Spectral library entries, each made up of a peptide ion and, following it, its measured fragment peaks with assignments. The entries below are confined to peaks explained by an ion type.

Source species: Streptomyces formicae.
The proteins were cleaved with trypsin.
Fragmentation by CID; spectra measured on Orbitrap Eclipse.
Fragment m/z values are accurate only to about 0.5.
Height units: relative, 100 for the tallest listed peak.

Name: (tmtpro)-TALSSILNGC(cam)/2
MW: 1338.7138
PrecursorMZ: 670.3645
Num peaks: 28
236.02 8 y2
332.06 3 y3-18
333.08 8 y3-17
350.07 13 y3
406.23 4 b1
445.22 6 y4-18
446.19 27 y4-17
447.16 3 y4-17 isotope
463.19 19 y4
477.28 4 b2
576.33 4 y5
590.32 17 b3
646.34 3 y6-17
661.47 100 parent-18^2
677.44 6 b4
733.33 5 y7-17
750.29 6 y7
764.44 7 b5
859.47 3 b6-18
877.53 60 b6
878.55 7 b6 isotope
990.65 51 b7
991.63 7 b7 isotope
1087.65 3 b8-17
1104.67 26 b8
1105.63 4 b8 isotope
1143.58 3 b9-18
1161.73 10 b9
Assignment confidence: 0.99

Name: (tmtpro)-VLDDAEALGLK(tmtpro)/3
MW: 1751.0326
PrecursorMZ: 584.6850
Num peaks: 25
367.81 4 y4^2
409.71 3 b5^2
451.32 100 y1
452.31 10 y1 isotope
474.39 17 b6^2
500.74 5 b7-18^2
509.79 63 b7^2
557.36 6 b8-18^2
564.44 28 y2
565.46 6 y2 isotope
566.36 67 b8^2
594.86 79 b9^2
603.39 4 y3-18
621.41 56 y3
622.40 11 y3 isotope
651.38 79 b10^2
734.44 4 y4
747.39 1 b4
818.35 3 b5
947.47 4 b6
948.60 2 b6 isotope
1000.51 2 b7-18
1001.49 1 b7-18 isotope
1018.55 14 b7
1019.50 4 b7 isotope
Assignment confidence: 0.99